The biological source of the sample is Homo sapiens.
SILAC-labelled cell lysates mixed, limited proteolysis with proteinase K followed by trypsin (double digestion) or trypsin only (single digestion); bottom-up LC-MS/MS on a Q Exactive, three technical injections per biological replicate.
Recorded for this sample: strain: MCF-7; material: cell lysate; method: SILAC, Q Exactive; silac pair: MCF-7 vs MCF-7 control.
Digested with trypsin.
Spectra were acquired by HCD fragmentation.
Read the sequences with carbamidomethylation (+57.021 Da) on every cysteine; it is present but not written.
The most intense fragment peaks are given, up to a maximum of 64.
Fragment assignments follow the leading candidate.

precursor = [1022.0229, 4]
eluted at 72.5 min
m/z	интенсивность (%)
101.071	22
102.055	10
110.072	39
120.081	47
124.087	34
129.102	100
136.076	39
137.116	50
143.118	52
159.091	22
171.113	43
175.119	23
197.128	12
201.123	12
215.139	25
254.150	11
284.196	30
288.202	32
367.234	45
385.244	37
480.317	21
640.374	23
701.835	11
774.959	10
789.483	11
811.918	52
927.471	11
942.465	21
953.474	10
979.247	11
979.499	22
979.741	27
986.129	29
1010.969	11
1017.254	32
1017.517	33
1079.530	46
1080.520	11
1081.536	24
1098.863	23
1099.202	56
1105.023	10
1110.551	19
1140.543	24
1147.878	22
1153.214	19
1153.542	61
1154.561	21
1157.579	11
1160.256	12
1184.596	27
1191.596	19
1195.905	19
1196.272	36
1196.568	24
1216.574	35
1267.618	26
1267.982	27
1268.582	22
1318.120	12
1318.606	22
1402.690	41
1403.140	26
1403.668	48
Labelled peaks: 175.12 (y1), 288.20 (y2), 942.47 (y7), 1079.53 (y8), 1216.57 (y9), 701.84 (y10++), 1196.57 (y28+++), 171.11 (b2), 284.20 (b3), 385.24 (b4), 789.48 (b7), 367.23 (b4-H2O), 480.32 (b5-H2O), 143.12 (a2), 1017.52 (precursor-H2O++++), 102.06 (imm E), 110.07 (imm H), 120.08 (imm F), 136.08 (imm Y), 159.09 (imm W)
Possible identities:
#1 GILTLKYPIEHGIVTNWDDM[Oxidation]EKIWHHTFYNELR 90%
Mods: oxidation on M20
Calculated mass: 4084.0305 Da
Share of listed intensity explained: 35%
Bond coverage: 11 of 32
Residues whose order the peaks leave open: G1-I2, K6-Y7, P8-I23, T27-E31